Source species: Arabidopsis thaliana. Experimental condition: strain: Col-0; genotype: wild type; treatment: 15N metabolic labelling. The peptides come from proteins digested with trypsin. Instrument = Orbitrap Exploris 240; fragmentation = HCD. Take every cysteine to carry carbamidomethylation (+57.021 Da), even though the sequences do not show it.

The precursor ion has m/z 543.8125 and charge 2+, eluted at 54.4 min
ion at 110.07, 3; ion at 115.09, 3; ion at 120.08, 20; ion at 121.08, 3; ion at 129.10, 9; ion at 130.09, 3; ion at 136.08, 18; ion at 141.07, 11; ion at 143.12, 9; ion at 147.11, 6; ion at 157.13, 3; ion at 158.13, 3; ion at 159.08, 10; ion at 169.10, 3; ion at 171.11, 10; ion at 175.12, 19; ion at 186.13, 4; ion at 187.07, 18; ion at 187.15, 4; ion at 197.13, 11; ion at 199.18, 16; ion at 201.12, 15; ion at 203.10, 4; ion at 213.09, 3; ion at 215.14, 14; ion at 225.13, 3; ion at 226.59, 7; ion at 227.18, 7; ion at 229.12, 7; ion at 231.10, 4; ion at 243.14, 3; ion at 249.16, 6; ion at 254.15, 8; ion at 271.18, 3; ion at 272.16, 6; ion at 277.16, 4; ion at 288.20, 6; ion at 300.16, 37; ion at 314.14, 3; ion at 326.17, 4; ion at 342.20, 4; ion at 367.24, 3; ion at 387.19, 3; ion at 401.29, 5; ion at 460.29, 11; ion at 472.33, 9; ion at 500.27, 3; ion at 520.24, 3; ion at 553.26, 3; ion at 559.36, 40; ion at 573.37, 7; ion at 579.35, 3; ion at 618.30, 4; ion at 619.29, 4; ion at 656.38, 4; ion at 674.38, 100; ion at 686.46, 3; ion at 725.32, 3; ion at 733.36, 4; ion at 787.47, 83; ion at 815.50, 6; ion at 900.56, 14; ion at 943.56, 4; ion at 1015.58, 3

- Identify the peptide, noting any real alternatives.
  1. ADILDSALLR (prob. 99%)

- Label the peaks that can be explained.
  y1	175.12
y2	288.20
y3	401.29
y4	472.33
y5	559.36
y6	674.38
y7	787.47
y8	900.56
y9	1015.58
b2	187.07
b3	300.16
y2-NH3	271.18
y6-H2O	656.38
a2	159.08
a3	272.16
int(IL-CO)	199.18
int(DI-CO)	201.12
int(IL)	227.18
int(DI)	229.12
int(DIL)	342.20
int(LDSA)	387.19

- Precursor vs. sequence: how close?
  The calculated m/z equals 543.8113; accordingly, the error equals +2.2 ppm.

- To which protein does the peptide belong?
  ATP-dependent zinc metalloprotease FTSH 2, chloroplastic (FTSH2, O80860), residues 375 to 384 (not unique: other genes encoding it, 5).

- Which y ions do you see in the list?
  y1, y2, y3, y4, y5, y6, y7, y8 and y9.